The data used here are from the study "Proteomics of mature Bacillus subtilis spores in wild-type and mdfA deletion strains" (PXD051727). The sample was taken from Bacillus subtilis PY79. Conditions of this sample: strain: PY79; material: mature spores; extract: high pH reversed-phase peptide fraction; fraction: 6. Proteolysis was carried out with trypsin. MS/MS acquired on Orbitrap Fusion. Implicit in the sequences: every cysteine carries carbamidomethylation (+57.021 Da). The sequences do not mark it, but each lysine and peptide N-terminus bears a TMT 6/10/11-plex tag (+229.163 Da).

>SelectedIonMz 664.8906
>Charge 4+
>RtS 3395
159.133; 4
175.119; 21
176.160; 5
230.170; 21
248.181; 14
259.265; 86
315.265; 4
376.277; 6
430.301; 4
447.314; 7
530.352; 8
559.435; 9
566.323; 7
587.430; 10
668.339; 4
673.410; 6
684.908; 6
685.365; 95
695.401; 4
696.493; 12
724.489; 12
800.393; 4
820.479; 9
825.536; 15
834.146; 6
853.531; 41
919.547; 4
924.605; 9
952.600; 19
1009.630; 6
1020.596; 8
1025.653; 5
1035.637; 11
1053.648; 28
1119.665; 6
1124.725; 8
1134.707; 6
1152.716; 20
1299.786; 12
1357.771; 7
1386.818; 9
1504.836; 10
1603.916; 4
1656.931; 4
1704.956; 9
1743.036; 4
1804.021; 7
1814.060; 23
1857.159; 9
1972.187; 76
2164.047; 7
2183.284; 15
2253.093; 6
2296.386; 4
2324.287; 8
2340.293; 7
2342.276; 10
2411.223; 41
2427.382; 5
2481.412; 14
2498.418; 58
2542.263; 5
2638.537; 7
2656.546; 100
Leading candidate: KHEVTVFSIKDPNLADR, probability 99%
Formula: C111[13C]12H201N28[15N]3O33
Intensity explained: 62%
Backbone bonds with an ion: 13 of 16
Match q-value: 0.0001
From protein: Spore coat protein SA (cotSA, P46915)
Order not fixed by the main ion series: I9-K10, P12-N13, A15-D16
Matched peaks: parent+ 2656.55, y6+ 685.37, b11+ 1972.19, b3+ 853.53, b5+ 1053.65, intact tag 230.17, y1+ 175.12, b6+ 1152.72, b4+ 952.60, b13+ 2183.28, a3+ 825.54, b7+ 1299.79, b2+ 724.49, a2+ 696.49, b5-H2O+ 1035.64, b1+ 587.43, y11+ 1504.84, a4+ 924.61, y13+ 1704.96, b8+ 1386.82, a1+ 559.44, b10+ 1857.16, a6+ 1124.73, y14+ 1804.02, y10+ 1357.77, b8-H2O++ 684.91, b6-H2O+ 1134.71, int. SIKD 673.41, a5+ 1025.65, y7+ 800.39, y12+ 1603.92, b14+ 2296.39, y6-NH3+ 668.34